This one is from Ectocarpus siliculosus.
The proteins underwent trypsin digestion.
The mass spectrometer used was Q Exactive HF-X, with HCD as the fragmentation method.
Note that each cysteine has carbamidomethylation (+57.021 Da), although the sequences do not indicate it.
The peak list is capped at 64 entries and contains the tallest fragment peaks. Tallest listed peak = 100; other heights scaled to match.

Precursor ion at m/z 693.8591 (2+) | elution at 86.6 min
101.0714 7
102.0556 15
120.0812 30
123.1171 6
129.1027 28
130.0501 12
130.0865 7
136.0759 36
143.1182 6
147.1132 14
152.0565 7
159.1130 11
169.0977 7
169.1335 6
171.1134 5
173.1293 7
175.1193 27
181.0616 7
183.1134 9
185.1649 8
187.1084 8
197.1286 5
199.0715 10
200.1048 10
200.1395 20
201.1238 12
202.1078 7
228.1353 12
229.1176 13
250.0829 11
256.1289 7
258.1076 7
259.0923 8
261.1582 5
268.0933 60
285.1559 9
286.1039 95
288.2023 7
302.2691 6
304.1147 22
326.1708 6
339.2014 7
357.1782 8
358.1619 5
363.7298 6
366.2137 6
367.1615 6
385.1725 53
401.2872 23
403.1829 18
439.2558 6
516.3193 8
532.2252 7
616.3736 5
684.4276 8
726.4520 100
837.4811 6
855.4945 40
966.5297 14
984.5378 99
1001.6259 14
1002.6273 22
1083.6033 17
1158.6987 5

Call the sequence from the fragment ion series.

Neutral precursor mass: 1385.704 Da, from m/z 693.8591 at charge 2+.

Here is the y series, read from the C-terminus and starting from water plus a proton (19.018):
y1 175.1193: +156.1015 = R
y2 288.2023: +113.0830 = L/I
y3 401.2872: +113.0849 = L/I
y4 516.3193: +115.0321 = D
y6 726.4520: +210.1327 = a gap that fits L/I + P (order open)
y7 855.4945: +129.0425 = E
y8 984.5378: +129.0433 = E
y9 1083.6033: +99.0655 = V
MH+ minus the last y ion: 303.11 = residues not identified by this step

The b series goes from the N-terminus, and its starting value is a proton (1.007):
b1 130.0501: +129.0428 = tentatively E
b3 304.1147: +174.0646 = tentatively S + S
b4 403.1829: +99.0682 = V
b5 532.2252: +129.0423 = E

These singly charged ions give only part of the sequence: [129.0428 Da][174.0646 Da]VEE[210.1327 Da]DLLR. Leu and Ile weigh the same, so both are written L.

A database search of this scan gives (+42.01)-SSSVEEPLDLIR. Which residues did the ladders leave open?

129.0428 = (+42.01)-S (calculated 129.043)
174.0646 = SS (calculated 174.064)
210.1327 = PL (calculated 210.137)
Its calculated mass is 1385.704 Da, and the precursor gives 1385.704.

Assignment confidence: confident
Peak annotations:
102.06 a1
130.05 b1
159.11 internal-SV-CO
169.10 internal-SV-H2O
175.12 y1
187.11 internal-SV
199.07 b2-H2O
201.12 internal-VE-CO
229.12 internal-VE
259.09 internal-EE
286.10 b3-H2O
288.20 y2
304.11 b3
326.17 internal-PLD
358.16 internal-VEE
363.73 y6^2
385.17 b4-H2O
401.29 y3
403.18 b4
439.26 internal-PLDL
516.32 y4
532.23 b5
726.45 y6
837.48 y7-H2O
855.49 y7
966.53 y8-H2O
984.54 y8
1083.60 y9